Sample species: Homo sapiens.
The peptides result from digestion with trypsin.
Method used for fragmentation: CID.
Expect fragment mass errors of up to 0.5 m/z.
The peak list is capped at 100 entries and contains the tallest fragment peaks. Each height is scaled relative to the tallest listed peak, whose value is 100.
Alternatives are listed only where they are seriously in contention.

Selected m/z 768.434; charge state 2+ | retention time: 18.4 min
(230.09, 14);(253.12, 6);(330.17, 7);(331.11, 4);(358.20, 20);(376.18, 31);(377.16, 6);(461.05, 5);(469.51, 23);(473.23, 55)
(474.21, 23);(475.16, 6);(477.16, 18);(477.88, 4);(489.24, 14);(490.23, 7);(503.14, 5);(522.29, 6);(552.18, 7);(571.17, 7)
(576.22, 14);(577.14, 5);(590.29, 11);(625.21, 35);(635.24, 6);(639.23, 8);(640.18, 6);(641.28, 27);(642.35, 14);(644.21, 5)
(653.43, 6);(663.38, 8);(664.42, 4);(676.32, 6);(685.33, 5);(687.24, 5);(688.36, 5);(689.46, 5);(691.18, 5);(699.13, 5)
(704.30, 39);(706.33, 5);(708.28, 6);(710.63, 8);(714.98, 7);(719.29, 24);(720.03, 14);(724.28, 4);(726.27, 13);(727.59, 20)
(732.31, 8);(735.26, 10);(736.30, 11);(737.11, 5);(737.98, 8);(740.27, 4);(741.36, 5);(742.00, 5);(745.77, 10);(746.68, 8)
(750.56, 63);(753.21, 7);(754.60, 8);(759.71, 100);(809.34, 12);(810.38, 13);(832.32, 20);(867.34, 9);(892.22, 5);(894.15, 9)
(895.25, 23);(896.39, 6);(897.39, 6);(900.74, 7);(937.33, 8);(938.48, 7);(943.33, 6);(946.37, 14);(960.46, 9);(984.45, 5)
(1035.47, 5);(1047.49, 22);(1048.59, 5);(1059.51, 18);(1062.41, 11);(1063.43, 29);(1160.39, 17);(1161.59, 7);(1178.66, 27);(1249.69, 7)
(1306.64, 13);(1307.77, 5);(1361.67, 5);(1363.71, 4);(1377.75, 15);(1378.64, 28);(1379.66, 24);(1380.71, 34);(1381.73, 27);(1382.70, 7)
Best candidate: [TMT6plex]-QMSQQNLTK[TMT6plex]
Confidence in the match: high
Chemical formula: C59[13C]8H116N16[15N]2O20S
Monoisotopic mass: 1534.8543 Da
Explained intensity: 31%
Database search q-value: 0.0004
Protein: Adenomatous polyposis coli protein (APC, P25054)
Position in protein: 2372-2380
Protein's organism: Homo sapiens
Order taken from the database: Q4-N6
Peak labels:
330.17 → a(1)
358.20 → b(1) or y(1)-H2O
376.18 → y(1)
377.16 → y(1) isotope
461.05 → a(2)
477.16 → y(2)
489.24 → b(2)
576.22 → b(3)
577.14 → b(3) isotope
590.29 → y(3)
676.32 → a(4)
704.30 → y(4) or b(4)
759.71 → prec-H2O 2+
832.32 → y(5) or b(5)
946.37 → b(6)
960.46 → y(6)
1047.49 → y(7)
1048.59 → y(7) isotope
1059.51 → b(7)
1160.39 → b(8)
1178.66 → y(8)